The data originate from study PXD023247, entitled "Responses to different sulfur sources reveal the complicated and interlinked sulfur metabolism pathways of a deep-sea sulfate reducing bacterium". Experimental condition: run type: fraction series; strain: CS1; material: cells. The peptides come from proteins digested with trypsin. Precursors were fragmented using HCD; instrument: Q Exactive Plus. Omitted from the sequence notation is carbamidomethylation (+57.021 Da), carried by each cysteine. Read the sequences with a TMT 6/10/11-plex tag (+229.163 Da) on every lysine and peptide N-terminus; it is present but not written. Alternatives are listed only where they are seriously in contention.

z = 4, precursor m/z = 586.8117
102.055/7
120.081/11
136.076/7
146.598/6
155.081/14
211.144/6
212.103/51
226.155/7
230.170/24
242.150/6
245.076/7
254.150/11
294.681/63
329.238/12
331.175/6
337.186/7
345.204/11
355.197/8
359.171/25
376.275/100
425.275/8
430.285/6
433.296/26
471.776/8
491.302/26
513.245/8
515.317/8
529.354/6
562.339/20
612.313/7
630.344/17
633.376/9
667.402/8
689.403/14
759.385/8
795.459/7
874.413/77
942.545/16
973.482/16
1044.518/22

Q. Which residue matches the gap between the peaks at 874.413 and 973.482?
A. The match is valine (V): gap 99.069, residue mass 99.068.

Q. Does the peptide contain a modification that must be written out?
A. No modifications to list.

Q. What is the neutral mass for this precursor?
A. 2343.218 Da, from (m/z − 1.00728) × 4.

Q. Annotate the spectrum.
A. 102.055 [imm. E], 120.081 [imm. F], 155.081 [PG internal], 212.103 [PN internal], 230.170 [intact tag], 245.076 [DE internal], 254.150 [PGV internal], 294.681 [y3++], 329.238 [b1], 345.204 [y4++], 355.197 [PGVT internal], 359.171 [PNF internal], 376.275 [y1], 471.776 [y7++], 491.302 [y2], 513.245 [PNFPG internal], 515.317 [b2], 612.313 [PNFPGV internal], 630.344 [b3], 689.403 [y4], 759.385 [b4], 874.413 [b5], 942.545 [y7], 973.482 [b6], 1044.518 [b7]

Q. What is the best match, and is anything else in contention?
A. VWDEDVAPNFPGVTPDK (0.99)

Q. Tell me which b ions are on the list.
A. b1, b2, b3, b4, b5, b6 and b7.

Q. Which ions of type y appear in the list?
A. y1, y2, y3, y4 and y7.

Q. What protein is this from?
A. phosphoglycolate phosphatase (E8L03_13645, A0ABX6NGZ7), residues 148 to 164 (other genes whose proteins hold it: 1).

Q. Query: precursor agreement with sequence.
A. m/z (calc) = 586.8111; error = +1.0 ppm.